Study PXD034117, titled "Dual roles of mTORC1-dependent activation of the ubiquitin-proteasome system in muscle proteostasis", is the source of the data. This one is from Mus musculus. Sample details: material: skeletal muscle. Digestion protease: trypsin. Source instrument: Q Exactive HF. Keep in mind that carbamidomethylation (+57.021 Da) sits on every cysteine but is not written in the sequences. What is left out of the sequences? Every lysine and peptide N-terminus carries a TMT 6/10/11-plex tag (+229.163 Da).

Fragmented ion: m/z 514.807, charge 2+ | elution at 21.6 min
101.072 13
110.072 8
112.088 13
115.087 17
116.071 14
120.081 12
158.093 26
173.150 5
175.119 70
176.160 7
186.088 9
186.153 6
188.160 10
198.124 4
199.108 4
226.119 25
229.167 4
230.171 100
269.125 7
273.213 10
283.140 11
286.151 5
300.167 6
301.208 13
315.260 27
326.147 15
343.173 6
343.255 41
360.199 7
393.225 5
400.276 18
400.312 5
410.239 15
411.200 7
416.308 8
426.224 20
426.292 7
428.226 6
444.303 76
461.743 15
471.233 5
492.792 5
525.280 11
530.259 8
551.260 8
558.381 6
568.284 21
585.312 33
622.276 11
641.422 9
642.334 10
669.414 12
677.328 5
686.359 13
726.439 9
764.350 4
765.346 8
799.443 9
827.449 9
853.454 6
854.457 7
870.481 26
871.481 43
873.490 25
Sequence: LTPQGQR, almost certain, 99%
Mods: only the fixed ones | Elemental formula: C41[13C]4H78N13[15N]O13 | Theoretical neutral mass: 1027.5977 Da | Matched intensity: 53% | Bonds covered: 5 of 6 | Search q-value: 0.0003 | Taxon: Mus musculus | Residues the ladder does not order: P3-Q4
Identified fragments:
intact tag: 230.171
b2: 444.303
y1: 175.119
b1: 343.255
y5: 585.312
a1: 315.260
y1-NH3: 158.093
y5-NH3: 568.284
imm R-NH3: 112.088
y6: 686.359
imm Q: 101.072
b4: 669.414
int(PQG): 283.140
a4: 641.422
b5: 726.439
a2: 416.308
b2-H2O: 426.292
y3: 360.199
int(PQGQ): 411.200
y3-NH3: 343.173
y2-NH3: 286.151
y4-NH3: 471.233